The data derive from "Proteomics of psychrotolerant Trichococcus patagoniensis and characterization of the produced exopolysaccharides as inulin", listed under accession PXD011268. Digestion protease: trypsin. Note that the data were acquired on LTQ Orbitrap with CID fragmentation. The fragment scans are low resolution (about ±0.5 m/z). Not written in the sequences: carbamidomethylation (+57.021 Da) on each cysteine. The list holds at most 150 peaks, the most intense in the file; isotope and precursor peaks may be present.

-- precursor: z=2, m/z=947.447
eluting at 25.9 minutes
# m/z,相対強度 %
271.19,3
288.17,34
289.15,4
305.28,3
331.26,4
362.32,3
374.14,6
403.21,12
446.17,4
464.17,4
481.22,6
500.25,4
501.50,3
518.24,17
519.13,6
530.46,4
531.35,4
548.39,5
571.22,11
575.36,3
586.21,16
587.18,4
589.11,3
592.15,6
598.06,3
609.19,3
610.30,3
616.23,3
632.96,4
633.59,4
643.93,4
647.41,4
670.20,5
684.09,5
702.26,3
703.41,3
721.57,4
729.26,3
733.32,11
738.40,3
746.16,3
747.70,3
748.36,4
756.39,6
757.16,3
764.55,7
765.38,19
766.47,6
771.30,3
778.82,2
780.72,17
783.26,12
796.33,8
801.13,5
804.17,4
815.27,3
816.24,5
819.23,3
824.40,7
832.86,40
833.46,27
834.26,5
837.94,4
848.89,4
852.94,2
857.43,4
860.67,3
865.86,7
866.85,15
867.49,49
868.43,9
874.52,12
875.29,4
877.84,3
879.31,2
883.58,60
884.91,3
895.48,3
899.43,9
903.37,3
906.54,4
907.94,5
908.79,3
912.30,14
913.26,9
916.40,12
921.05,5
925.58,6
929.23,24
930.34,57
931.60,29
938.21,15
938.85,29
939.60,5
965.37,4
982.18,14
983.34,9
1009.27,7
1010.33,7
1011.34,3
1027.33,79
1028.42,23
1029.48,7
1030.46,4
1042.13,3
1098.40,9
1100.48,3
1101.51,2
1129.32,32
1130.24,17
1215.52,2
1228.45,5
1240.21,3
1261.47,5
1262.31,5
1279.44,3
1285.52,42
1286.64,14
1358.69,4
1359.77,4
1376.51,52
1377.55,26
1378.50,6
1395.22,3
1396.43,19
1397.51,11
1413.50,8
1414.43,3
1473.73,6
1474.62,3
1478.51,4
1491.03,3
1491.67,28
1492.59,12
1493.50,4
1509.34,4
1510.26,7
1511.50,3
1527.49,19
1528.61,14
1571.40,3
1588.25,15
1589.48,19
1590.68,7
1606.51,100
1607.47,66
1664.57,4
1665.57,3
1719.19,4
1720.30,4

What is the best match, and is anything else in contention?
KTHNQGVFDAYDDDIR - 0.99

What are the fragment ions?
* 288.17 = y2
* 403.21 = y3
* 518.24 = y4
* 796.33 = y6
* 867.49 = y7
* 982.18 = y8
* 1129.32 = y9
* 1228.45 = y10
* 1285.52 = y11
* 1413.50 = y12
* 1527.49 = y13
* 832.86 = y14²⁺
* 883.58 = y15²⁺
* 481.22 = b4
* 609.19 = b5
* 765.38 = b7
* 912.30 = b8
* 1027.33 = b9
* 1098.40 = b10
* 1261.47 = b11
* 1376.51 = b12
* 1491.67 = b13
* 1606.51 = b14
* 271.19 = y2-NH3
* 500.25 = y4-H2O
* 616.23 = y5-NH3
* 965.37 = y8-NH3
* 874.52 = y15-H2O²⁺
* 464.17 = b4-NH3
* 592.15 = b5-NH3
* 748.36 = b7-NH3
* 895.48 = b8-NH3
* 1010.33 = b9-NH3
* 1589.48 = b14-NH3
* 938.21 = prec-H2O²⁺
* 519.13 = y4 M+1
* 766.47 = b7 M+1
* 868.43 = y7 M+1
* 913.26 = b8 M+1
* 983.34 = y8 M+1
* 1011.34 = b9-NH3 M+1
* 1028.42 = b9 M+1
* 1130.24 = y9 M+1
* 1286.64 = y11 M+1
* 1377.55 = b12 M+1
* 1414.43 = y12 M+1
* 1492.59 = b13 M+1
* 1528.61 = y13 M+1
* 1590.68 = b14-NH3 M+1
* 1607.47 = b14 M+1

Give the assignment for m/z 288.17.
The ion y2 accounts for m/z 288.17: the last 2 residues (IR), charge 1+.

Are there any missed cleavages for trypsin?
1 (after K1).